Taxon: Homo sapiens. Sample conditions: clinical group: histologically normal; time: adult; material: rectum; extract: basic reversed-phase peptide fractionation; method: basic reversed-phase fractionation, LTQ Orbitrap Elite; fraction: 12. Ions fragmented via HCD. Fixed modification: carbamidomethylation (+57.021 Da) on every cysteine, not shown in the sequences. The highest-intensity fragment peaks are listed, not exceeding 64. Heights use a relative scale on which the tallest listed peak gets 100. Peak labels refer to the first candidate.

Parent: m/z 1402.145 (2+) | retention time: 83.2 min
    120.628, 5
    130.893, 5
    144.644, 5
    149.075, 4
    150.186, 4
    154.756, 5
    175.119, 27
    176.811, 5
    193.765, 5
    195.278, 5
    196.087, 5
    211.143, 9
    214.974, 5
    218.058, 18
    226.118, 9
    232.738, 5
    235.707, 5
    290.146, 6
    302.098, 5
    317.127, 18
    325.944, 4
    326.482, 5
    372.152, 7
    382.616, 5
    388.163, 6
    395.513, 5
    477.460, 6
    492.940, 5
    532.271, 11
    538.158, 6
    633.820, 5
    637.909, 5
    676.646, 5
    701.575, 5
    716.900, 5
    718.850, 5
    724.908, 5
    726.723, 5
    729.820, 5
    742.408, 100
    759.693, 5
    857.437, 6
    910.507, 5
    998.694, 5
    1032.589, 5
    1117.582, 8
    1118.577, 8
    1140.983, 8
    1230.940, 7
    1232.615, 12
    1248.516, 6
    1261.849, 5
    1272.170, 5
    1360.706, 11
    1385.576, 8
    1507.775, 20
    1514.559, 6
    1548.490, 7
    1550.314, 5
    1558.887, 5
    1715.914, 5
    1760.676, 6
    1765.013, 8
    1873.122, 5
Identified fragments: 175.119: y1, 290.146: y2, 532.271: y4, 742.408: y6, 857.437: y7, 1117.582: y9, 1232.615: y10, 1360.706: y11, 1507.775: y12, 218.058: b2, 317.127: b3, 388.163: b4, 211.143: int(PI), 302.098: int(GDE), 1118.577: y9 isotope
ID: GCVAGDEESYEVFKDLFDPIIEDR (99%)
Mods: only the fixed ones
Matched intensity: 50%
Bond coverage: 12 of 23
Protein: Creatine kinase B-type (CKB, P12277)
Neutral mass: 2802.275 Da
Stretches of unproven order: G1-C2, G5-V12, L16-F17, P19-I20, I21-E22